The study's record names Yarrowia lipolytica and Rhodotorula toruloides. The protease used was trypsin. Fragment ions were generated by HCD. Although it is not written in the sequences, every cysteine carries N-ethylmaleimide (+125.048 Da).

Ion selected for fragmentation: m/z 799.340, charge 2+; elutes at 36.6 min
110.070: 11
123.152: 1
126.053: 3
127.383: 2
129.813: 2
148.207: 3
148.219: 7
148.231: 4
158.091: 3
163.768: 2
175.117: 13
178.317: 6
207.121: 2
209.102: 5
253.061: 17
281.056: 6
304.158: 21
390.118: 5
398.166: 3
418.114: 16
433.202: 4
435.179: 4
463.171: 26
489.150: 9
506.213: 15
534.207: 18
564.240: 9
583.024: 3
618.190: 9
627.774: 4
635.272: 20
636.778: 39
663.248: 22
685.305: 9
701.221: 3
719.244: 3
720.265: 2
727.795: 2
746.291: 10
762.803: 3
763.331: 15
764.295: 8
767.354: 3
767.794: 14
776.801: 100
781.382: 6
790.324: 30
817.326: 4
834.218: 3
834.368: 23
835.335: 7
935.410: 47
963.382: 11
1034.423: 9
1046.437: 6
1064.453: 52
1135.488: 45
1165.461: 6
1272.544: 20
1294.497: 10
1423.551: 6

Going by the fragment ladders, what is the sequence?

Precursor m/z 799.340, charge 2+, neutral mass 1596.665 Da.

Take water plus a proton (19.018) as the start and read the y series from the C-terminus:
y1 175.117: +156.099 = R
y2 304.158: +129.041 = E
y3 433.202: +129.044 = E
y4 564.240: +131.038 = M
y5 635.272: +71.032 = A
y6 763.331: +128.059 = Q
y7 834.368: +71.037 = A
y8 935.410: +101.042 = T
y9 1064.453: +129.043 = E
y10 1135.488: +71.035 = A
y11 1272.544: +137.056 = H
Remaining mass between the last y ion and MH+: 325.13 = a mass that would fit C(+125.05) + P

Starting from a proton (1.007), the b series reads from the N-terminus:
b? 463.171: +462.164 = a stretch of undetermined residues
b? 534.207: +71.036 = A
b? 663.248: +129.041 = E
b? 764.295: +101.047 = T
b? 835.335: +71.040 = A
b? 963.382: +128.047 = Q
b? 1034.423: +71.041 = A
b? 1165.461: +131.038 = M
b? 1294.497: +129.036 = E
b? 1423.551: +129.054 = E
MH+ - H2O - last b ion: 156.11 = R

Together the steps give <gap 325.13>HAETAQAMEER, with each open stretch written as its mass.

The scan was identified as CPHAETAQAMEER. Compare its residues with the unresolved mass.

The gap of 325.13 is C[Nethylmaleimide]P, calculated 325.110.
Total: 1596.666 Da calculated, 1596.665 Da from the precursor.

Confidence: 0.99
Explained peaks:
| m/z | ion |
|---|---|
| 175.117 | y1 |
| 304.158 | y2 |
| 433.202 | y3 |
| 564.240 | y4 |
| 635.272 | y5 |
| 763.331 | y6 |
| 834.368 | y7 |
| 935.410 | y8 |
| 1064.453 | y9 |
| 1135.488 | y10 |
| 1272.544 | y11 |
| 636.778 | y11++ |
| 685.305 | y12++ |
| 463.171 | b3 |
| 534.207 | b4 |
| 663.248 | b5 |
| 764.295 | b6 |
| 835.335 | b7 |
| 963.382 | b8 |
| 1034.423 | b9 |
| 1165.461 | b10 |
| 1294.497 | b11 |
| 1423.551 | b12 |
| 158.091 | y1-NH3 |
| 1046.437 | y9-H2O |
| 627.774 | y11-H2O++ |
| 746.291 | b6-H2O |
| 817.326 | b7-H2O |
| 435.179 | a3 |
| 506.213 | a4 |
| 790.324 | p-H2O++ |
| 209.102 | int(HA) |
| 110.070 | imm. H |